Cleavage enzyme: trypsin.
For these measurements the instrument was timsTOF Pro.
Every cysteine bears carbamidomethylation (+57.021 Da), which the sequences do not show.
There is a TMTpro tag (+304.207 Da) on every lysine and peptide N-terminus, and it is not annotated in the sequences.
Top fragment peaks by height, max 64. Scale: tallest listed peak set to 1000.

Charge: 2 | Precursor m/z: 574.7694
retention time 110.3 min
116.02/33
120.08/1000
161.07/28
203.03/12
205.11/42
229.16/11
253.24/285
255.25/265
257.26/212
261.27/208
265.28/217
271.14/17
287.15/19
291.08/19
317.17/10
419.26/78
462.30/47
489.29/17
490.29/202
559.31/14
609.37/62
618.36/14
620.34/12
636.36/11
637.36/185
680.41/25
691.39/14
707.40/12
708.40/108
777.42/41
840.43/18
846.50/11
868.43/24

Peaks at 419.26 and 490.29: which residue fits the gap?
For a gap of 71.03, the match is alanine (A), with residue mass 71.04.

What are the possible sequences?
NAFACFD
Estimated confidence: 95%
Also possible: none close

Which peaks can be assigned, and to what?
419.26 = b_1, 490.29 = b_2, 637.36 = b_3, 708.40 = b_4, 868.43 = b_5, 620.34 = b_3-17, 462.30 = a_2, 609.37 = a_3, 680.41 = a_4, 840.43 = a_5, 120.08 = imm. F

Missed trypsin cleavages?
No.

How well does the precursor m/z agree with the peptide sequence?
The m/z calculates to 574.7719, so the error is -4.4 ppm.

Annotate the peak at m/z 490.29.
m/z 490.29 represents b_2, namely the first 2 residues (NA), charge 1+.